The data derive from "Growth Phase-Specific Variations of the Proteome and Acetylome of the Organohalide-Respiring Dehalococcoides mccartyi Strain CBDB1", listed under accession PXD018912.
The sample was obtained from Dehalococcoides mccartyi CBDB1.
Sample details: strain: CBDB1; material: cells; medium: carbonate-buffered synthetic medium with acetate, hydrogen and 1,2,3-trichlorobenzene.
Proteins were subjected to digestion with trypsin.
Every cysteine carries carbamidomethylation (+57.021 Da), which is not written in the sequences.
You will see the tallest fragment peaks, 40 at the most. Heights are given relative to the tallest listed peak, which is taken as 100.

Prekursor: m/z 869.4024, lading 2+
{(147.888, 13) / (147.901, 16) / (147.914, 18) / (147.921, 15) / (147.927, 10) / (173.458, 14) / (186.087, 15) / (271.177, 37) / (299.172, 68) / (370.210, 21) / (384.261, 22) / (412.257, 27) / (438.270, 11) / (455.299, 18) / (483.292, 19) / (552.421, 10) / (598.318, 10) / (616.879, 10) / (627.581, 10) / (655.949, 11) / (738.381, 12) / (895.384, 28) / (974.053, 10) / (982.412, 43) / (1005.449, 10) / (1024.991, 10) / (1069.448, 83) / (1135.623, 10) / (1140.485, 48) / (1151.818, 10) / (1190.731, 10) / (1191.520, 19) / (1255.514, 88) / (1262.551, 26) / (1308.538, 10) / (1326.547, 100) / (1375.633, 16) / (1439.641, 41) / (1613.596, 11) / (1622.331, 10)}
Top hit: GGAILADASSSDEEIM(ox)R, 99%
Modified residues: oxidation on M16
Calculated monoisotopic mass: 1736.7887 Da
Error: +0.9 ppm
Source protein: Heptaprenyl diphosphate synthase component II (hepT, A0A916KLX2)
Position in protein: 186-202
Precursor neutral mass: 1736.790 Da
Explained peaks:
{(147.888, 13) [unassigned] / (147.901, 16) [unassigned] / (147.914, 18) [unassigned] / (147.921, 15) [unassigned] / (147.927, 10) [unassigned] / (173.458, 14) [unassigned] / (186.087, 15) [b3] / (271.177, 37) [a4] / (299.172, 68) [b4] / (370.210, 21) [unassigned] / (384.261, 22) [a5] / (412.257, 27) [b5] / (438.270, 11) [unassigned] / (455.299, 18) [a6] / (483.292, 19) [b6] / (552.421, 10) [unassigned] / (598.318, 10) [b7] / (616.879, 10) [unassigned] / (627.581, 10) [unassigned] / (655.949, 11) [unassigned] / (738.381, 12) [b9-H2O] / (895.384, 28) [y7] / (974.053, 10) [unassigned] / (982.412, 43) [y8] / (1005.449, 10) [y9-CH4SO] / (1024.991, 10) [unassigned] / (1069.448, 83) [y9] / (1135.623, 10) [unassigned] / (1140.485, 48) [y10] / (1151.818, 10) [unassigned] / (1190.731, 10) [unassigned] / (1191.520, 19) [y11-CH4SO] / (1255.514, 88) [y11] / (1262.551, 26) [y12-CH4SO] / (1308.538, 10) [y12-H2O] / (1326.547, 100) [y12] / (1375.633, 16) [y13-CH4SO] / (1439.641, 41) [y13] / (1613.596, 11) [unassigned] / (1622.331, 10) [unassigned]}